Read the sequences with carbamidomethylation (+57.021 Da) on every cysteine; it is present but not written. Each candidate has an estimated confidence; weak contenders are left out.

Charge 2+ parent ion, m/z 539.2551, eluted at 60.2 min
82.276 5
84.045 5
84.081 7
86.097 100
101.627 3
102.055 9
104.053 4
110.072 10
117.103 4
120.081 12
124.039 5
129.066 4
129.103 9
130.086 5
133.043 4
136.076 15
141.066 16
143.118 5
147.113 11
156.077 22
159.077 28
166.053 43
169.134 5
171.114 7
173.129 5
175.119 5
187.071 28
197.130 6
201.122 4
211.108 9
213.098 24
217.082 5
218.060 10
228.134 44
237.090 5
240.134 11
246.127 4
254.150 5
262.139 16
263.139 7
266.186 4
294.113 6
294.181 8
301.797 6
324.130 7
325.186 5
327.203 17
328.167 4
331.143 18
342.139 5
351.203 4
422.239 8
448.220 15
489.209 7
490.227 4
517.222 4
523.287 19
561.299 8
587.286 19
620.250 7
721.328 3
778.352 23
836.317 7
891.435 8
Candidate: GELGCLWDK, near certain, 99%
Molecular formula: C47H72N12O15S | Calculated monoisotopic mass: 1076.4961 Da | Mass error: -0.4 ppm | Explained intensity: 41% | Bond coverage: 7 of 8 | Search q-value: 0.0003 | Taxon: Mus musculus | Measured neutral mass: 1076.496 Da | Residues the ladder does not order: G1-E2
Ions assigned:
  84.045 immonium E-H2O
  84.081 immonium K-NH3
  86.097 immonium L/I
  102.055 immonium E
  129.103 y1-H2O+
  130.086 y1-NH3+
  133.043 immonium C(cam)
  147.113 y1+
  159.077 a2+
  187.071 b2+
  262.139 y2+
  331.143 internal-LGC
  448.220 y3+
  517.222 internal-GCLW
  561.299 y4+
  721.328 y5+
  778.352 y6+
  891.435 y7+

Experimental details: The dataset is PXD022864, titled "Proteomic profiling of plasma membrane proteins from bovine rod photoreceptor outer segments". Species in the dataset: Bos taurus and Mus musculus. The digesting enzyme was trypsin. Instrument: Q Exactive HF, HCD.